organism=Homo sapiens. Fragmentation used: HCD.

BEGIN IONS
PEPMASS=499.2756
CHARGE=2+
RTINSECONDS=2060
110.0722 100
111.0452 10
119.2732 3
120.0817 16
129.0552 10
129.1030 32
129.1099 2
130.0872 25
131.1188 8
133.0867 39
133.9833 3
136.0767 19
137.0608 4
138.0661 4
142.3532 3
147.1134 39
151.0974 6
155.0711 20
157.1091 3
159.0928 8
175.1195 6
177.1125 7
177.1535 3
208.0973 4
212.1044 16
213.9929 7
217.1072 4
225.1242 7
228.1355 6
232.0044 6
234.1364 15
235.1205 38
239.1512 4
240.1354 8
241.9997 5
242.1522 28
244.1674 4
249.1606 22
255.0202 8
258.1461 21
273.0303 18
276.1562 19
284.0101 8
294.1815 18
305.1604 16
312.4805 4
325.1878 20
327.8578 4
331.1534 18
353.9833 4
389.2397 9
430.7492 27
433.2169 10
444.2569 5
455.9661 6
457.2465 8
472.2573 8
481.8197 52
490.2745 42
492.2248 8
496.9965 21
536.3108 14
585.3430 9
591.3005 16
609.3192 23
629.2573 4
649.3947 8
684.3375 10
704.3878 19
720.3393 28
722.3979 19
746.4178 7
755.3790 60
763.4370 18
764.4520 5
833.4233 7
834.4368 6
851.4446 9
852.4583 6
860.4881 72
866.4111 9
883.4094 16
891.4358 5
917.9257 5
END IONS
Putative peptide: HPNLFIEK
Est. probability: 0.99
Mods: none | Chemical formula: C47H72N12O12 | Precursor mass error: -2.6 ppm | Intensity explained: 53% | Source protein: Serine/Arginine-related protein 53 (RSRC1, Q96IZ7) | Species: Homo sapiens | Order not shown by the fragments: none
Annotated peaks: y1 147.1134, y2 276.1562, y3 389.2397, y4 536.3108, y5 649.3947, y6 763.4370, y7 860.4881, y7++ 430.7492, b2 235.1205, b5 609.3192, b5++ 305.1604, b6 722.3979, b7 851.4446, y1-H2O 129.1030, y1-NH3 130.0872, y2-H2O 258.1461, y6-NH3 746.4178, b2-H2O 217.1072, b3-H2O 331.1534, b5-H2O 591.3005, b6-H2O 704.3878, precursor-H2O++ 490.2745, int(PN) 212.1044, int(NL) 228.1355, int(PNL) 325.1878, int(PNLF) 472.2573, int(PNLFI) 585.3430, immonium H 110.0722, immonium F 120.0817